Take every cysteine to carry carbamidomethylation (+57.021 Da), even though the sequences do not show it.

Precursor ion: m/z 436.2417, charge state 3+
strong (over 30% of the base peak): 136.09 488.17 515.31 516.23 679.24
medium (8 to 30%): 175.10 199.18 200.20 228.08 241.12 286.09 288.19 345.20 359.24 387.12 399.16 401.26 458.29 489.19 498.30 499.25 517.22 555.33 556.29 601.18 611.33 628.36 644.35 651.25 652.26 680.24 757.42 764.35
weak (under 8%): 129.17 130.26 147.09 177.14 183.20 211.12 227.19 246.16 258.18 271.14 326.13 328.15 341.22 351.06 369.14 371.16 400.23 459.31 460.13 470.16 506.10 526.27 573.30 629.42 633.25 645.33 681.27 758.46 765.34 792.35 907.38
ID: TREEYLNLIR [confident, 99%]
Mods: none
Calculated mass: 1305.7041 Da
Bonds covered: 8 of 9
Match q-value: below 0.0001
Organism: Trichodesmium erythraeum
Precursor neutral mass: 1305.703 Da
Interpreted peaks:
  136.09 imm Y
  175.10 y1
  241.12 b2-NH3
  258.18 b2
  271.14 y2-NH3
  288.19 y2
  359.24 a3
  369.14 b3-H2O
  387.12 b3
  401.26 y3
  498.30 y4-NH3 or b4-H2O
  515.31 y4
  516.23 b4
  517.22 b4 13C
  611.33 y5-NH3
  628.36 y5
  629.42 y5 13C
  679.24 b5
  680.24 b5 13C
  792.35 b6

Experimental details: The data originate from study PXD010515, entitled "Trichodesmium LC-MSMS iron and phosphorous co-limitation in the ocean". Derived from Trichodesmium erythraeum IMS101. Experimental condition: strain: IMS101. Cleaved with trypsin. The mass spectrometer was Orbitrap Fusion. Fragment tolerance: 0.5 m/z.